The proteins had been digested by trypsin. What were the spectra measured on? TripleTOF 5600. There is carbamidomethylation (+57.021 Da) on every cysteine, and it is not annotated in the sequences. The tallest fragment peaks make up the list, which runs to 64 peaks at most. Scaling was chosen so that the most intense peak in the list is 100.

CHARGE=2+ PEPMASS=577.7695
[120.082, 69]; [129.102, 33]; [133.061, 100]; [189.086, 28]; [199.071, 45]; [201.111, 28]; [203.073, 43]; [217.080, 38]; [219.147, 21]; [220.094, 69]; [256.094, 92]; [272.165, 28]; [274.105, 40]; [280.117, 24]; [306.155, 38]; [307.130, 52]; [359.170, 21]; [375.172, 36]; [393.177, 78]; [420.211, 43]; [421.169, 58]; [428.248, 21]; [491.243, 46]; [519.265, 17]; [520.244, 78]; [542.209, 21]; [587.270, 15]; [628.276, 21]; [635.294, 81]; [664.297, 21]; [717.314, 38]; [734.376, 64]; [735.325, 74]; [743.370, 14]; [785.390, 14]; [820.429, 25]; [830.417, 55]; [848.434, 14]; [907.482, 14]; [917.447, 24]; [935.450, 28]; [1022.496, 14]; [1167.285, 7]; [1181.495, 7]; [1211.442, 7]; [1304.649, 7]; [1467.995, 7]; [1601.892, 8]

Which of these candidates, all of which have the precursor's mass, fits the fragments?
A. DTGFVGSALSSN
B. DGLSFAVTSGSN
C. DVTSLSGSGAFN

Pick A, DTGFVGSALSSN. Matching the b and y ions to the spectrum gives 16 for A, 6 for B and 2 for C.

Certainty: 99%
Assignments: 133.061 = y1+, 256.094 = b3-H2O+, 635.294 = y7+, 393.177 = a4+, 520.244 = b5+, 735.325 = b8+, 120.082 = immonium F, 220.094 = y2+, 734.376 = y8+, 421.169 = b4+, 830.417 = b9-H2O+, 307.130 = y3+, 491.243 = y5+, 199.071 = b2-H2O+, 203.073 = y2-NH3+, 420.211 = y4+, 274.105 = b3+, 217.080 = b2+, 717.314 = b8-H2O+, 189.086 = a2+, 272.165 = int. SAL, 935.450 = b10+, 820.429 = a9+, 917.447 = b10-H2O+, 664.297 = b7+, 848.434 = b9+, 1022.496 = b11+